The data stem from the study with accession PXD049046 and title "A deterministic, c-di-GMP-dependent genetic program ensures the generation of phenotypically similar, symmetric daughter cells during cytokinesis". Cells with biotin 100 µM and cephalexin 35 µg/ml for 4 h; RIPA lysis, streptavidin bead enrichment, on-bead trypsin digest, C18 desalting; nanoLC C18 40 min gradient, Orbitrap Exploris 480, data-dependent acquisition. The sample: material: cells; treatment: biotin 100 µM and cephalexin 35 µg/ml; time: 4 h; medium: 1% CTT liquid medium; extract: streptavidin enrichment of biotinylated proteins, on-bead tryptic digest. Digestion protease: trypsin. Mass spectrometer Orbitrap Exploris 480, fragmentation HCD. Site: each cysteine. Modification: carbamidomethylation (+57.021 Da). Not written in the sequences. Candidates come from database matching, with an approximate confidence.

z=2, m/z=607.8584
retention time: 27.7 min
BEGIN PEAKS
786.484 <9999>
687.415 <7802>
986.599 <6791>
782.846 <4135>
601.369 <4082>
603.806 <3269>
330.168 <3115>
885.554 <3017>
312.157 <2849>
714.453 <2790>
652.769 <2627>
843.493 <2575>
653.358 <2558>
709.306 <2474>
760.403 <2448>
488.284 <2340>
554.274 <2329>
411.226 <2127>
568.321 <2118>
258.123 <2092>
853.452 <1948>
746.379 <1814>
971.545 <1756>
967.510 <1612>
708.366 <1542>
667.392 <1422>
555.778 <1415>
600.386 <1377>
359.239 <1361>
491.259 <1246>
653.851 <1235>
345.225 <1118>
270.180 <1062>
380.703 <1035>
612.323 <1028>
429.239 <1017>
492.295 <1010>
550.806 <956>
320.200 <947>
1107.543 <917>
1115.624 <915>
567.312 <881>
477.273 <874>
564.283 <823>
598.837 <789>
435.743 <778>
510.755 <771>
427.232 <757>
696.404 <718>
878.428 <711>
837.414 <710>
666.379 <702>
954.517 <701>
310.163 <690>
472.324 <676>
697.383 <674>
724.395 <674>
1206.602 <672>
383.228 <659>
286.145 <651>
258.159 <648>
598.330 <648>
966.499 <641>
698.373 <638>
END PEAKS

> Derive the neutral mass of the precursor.
1213.702 Da, from (m/z − 1.00728) × 2.

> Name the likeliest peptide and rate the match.
VETVVSQLLAR
P(correct): 0.99
Not ruled out: nothing close

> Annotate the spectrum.
312.157 → b3-H2O+
330.168 → b3+
359.239 → y3+
411.226 → b4-H2O+
429.239 → b4+
472.324 → y4+
600.386 → y5+
687.415 → y6+
786.484 → y7+
885.554 → y8+
986.599 → y9+
Probably co-isolated: RKPADVGEQELLEALR/3 at m/z 608.67, with y4+ 488.284, b5+ 568.321, y5+ 601.369, b6+ 667.392, y6+ 714.453, y7+ 843.493, b8+ 853.452